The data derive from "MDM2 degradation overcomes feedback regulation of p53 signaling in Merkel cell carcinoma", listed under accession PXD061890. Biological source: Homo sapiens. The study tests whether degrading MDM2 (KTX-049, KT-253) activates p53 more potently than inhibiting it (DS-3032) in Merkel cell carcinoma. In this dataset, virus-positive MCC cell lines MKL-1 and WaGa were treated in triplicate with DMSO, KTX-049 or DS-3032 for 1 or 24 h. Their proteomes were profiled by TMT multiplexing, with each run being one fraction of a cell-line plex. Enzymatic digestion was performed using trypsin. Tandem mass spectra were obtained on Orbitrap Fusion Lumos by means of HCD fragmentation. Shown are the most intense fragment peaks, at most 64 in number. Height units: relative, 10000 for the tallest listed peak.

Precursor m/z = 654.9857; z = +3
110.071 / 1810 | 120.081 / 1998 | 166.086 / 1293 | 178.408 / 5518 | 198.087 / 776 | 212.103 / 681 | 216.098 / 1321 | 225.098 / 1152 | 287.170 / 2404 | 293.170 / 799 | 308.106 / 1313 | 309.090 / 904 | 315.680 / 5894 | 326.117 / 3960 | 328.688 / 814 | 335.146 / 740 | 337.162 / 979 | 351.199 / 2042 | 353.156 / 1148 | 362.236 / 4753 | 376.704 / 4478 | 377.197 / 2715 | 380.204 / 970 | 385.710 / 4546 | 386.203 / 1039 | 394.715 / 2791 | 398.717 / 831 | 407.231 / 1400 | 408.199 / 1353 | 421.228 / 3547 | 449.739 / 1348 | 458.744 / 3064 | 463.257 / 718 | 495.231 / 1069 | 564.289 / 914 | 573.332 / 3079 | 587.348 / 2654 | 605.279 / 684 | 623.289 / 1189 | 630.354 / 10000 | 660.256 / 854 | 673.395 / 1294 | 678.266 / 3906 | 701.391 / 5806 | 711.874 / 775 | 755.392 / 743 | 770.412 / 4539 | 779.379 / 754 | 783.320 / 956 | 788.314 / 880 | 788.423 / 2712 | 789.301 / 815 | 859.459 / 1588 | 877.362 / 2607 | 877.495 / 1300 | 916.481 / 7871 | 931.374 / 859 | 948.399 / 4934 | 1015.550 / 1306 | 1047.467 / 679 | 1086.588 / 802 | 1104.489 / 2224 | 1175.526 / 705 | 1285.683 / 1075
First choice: [+304.2071]-GPNGASAGVAAQHSQC[+57.0215]F 0.99
Modified residues: a TMTpro tag on the N-terminus and carbamidomethylation on C16
Elemental formula: C76[13C]7H128N24[15N]2O27S
Theoretical neutral mass: 1961.9338 Da
Error: +0.7 ppm
Matched intensity: 60%
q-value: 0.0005
From protein: Pyruvate dehydrogenase E1 component subunit beta, mitochondrial (PDHB, P11177)
Protein positions: 146-162
Organism: Homo sapiens
Observed mass: 1961.935 Da
Stretches of unproven order: P2-N3, A11-Q12
Fragment ions:
  110.071 Imm-H
  120.081 Imm-F
  166.086 y1+
  198.087 SQ-H2O internal
  212.103 PN internal
  216.098 SQ internal
  225.098 HS internal
  308.106 y2-H2O+
  326.117 y2+
  335.146 QHS-H2O internal
  337.162 AQH internal
  353.156 QHS internal
  362.236 b1+
  408.199 AAQH internal
  573.332 b3+
  630.354 b4+
  660.256 y5-H2O+
  673.395 a5+
  678.266 y5+
  701.391 b5+
  711.874 b13++
  755.392 b14++
  770.412 b6-H2O+
  788.314 y6-H2O+
  788.423 b6+
  789.301 y6-NH3+
  859.459 b7+
  877.362 y7+
  916.481 b8+
  931.374 y8-NH3+
  948.399 y8+
  1015.550 b9+
  1047.467 y9+
  1086.588 b10+
  1104.489 y10+
  1175.526 y11+
  1285.683 b12+